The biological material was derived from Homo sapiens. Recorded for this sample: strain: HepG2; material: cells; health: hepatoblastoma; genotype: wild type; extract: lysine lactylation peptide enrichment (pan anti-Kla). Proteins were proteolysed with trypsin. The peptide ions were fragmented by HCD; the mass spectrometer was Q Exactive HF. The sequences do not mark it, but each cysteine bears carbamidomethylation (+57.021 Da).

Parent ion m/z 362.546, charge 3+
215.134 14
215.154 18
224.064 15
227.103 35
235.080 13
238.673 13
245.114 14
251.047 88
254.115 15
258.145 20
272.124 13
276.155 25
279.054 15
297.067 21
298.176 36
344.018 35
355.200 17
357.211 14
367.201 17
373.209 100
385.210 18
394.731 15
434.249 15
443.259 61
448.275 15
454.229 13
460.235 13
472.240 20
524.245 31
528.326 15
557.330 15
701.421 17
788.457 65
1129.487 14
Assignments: {"y2": 276.155, "y3": 373.209, "y6": 701.421, "y7": 788.457, "y7²⁺": 394.731, "y8²⁺": 443.259, "b2": 298.176, "b3": 385.210, "b4": 472.240, "b6²⁺": 357.211, "y2-H2O": 258.145, "y3-H2O": 355.200, "y8-H2O²⁺": 434.249, "b3-H2O": 367.201, "b4-H2O": 454.229, "PE internal": 227.103, "PSS-H2O internal": 254.115, "PSS internal": 272.124}
Call: K(lac)PSSLKPEK
Assignment confidence: 0.90
Monoisotopic mass: 1084.6128 Da
Intensity explained: 60%
Protein match: Zinc finger protein 609 (ZNF609, O15014)
Order taken from the database: L5-K6, E8-K9